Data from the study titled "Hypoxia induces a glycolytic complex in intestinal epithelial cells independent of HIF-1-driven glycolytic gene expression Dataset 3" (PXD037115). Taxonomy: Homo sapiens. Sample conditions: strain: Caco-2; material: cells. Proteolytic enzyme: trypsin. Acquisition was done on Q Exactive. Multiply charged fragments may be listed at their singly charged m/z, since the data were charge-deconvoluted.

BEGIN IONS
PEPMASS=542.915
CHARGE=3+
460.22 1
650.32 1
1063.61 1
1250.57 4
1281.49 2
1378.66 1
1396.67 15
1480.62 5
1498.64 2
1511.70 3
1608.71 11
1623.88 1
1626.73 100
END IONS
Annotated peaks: none made
Top candidate: unknown